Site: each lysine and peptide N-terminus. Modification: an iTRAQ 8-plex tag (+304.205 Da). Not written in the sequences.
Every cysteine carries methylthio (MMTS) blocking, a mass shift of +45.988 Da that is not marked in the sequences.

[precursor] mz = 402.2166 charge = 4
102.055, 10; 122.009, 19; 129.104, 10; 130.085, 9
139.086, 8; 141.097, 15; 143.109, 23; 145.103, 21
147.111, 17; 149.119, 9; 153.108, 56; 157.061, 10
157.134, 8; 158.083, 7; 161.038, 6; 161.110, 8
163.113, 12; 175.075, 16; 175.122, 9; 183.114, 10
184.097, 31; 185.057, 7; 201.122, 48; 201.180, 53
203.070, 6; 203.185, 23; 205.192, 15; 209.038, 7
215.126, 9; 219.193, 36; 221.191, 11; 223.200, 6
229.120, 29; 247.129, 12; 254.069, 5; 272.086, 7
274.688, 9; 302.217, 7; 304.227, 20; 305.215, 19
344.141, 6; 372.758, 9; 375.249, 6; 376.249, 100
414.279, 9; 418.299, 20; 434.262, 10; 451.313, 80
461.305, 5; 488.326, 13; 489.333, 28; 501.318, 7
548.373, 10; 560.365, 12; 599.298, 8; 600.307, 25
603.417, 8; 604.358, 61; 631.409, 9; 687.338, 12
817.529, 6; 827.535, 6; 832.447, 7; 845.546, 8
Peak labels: 451.313 [y1 +K], 600.307 [y2 +C], 687.338 [y3 +S], 376.249 [b1 +A], 489.333 [b2 +L], 604.358 [b3 +D], 344.141 [int DLD]
Ranked matches: {"ALDLDSSCK": 0.99}
PTMs: only the fixed ones; Chemical formula: C53[13C]14H116N16[15N]2O22S2; Precursor mass error: +0.6 ppm; Bond coverage: 6 of 8; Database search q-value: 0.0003

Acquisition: Species: Homo sapiens. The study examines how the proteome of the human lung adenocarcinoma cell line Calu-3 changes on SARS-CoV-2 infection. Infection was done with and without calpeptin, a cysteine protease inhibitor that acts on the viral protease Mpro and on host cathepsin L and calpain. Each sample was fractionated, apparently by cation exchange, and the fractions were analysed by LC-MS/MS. Experimental condition: strain: Calu-3; material: cells. The proteins had been digested by trypsin. The instrument was TripleTOF 5600.